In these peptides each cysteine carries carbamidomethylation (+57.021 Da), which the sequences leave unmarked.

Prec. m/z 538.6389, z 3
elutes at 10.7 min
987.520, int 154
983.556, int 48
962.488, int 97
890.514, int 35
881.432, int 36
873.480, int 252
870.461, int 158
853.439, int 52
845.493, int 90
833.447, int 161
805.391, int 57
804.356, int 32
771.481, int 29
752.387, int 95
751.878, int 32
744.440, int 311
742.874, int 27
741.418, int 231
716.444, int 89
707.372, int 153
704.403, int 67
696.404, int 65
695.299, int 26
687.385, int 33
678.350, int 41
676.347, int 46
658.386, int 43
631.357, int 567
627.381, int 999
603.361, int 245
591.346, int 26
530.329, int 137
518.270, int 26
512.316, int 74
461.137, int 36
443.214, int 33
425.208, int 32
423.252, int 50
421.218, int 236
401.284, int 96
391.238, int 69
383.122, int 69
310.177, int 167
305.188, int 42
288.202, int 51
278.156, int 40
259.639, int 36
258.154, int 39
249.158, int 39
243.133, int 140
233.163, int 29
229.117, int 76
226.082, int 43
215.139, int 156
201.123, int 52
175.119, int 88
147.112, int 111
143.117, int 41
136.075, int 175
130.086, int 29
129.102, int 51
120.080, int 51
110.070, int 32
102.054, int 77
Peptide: TRYPILENPEILR 0.50; else TRYPLLENPEILR 0.50
Measured neutral mass: 1612.895 Da
Fragment matches under the best match: 102.054: imm. E, 136.075: imm. Y, 175.119: y1, 215.139: internal LE-CO, 243.133: internal LE, 258.154: b2, 259.639: b4++, 288.202: y2, 305.188: y5-H2O++, 401.284: y3, 421.218: b3, 512.316: y4-H2O, 518.270: b4, 530.329: y4, 603.361: a5, 627.381: y5, 631.357: b5, 716.444: a6, 741.418: y6, 744.440: b6, 853.439: y7-NH3, 870.461: y7, 873.480: b7, 983.556: y8, 987.520: b8

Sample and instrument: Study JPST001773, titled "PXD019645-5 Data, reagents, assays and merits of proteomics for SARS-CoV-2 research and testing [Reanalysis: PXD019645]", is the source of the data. Digestion of the proteins employed trypsin. The instrument was Orbitrap Fusion Lumos.